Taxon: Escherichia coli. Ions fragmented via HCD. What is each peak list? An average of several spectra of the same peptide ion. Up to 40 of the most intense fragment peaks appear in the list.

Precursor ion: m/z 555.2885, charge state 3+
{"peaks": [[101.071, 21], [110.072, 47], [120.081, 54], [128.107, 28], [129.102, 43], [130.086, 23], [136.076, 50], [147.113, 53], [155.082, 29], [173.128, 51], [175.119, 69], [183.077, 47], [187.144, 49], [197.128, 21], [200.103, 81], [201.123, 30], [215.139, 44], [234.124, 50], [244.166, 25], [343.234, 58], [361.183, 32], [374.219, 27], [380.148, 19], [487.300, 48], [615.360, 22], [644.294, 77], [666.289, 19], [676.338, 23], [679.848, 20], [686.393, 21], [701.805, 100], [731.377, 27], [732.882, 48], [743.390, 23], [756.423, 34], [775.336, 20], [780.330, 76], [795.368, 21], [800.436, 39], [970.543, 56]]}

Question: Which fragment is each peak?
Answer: 175.119 is y1 +R, 374.219 is y3 +QA, 487.300 is y4 +I, 615.360 is y5 +Q, 686.393 is y6 +A, 800.436 is y7 +N, 970.543 is y9 +GI, 676.338 is y12++ +DEH, 732.882 is y13++ +L, 200.103 is b2 +AQ, 183.077 is b2-NH3, 101.071 is Imm-Q, 110.072 is Imm-H

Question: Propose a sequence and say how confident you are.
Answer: AQLDEHGINAQIQAR
Estimated probability: 0.99

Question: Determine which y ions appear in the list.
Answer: y1, y3, y4, y5, y6, y7, y9, y12 and y13.

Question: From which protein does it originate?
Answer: Ribosomal RNA large subunit methyltransferase M (rlmM, P0ADR6), residues 325 to 339.

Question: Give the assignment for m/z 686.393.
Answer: Peak at m/z 686.393, assigned y6: the last 6 residues (AQIQAR), charge 1+.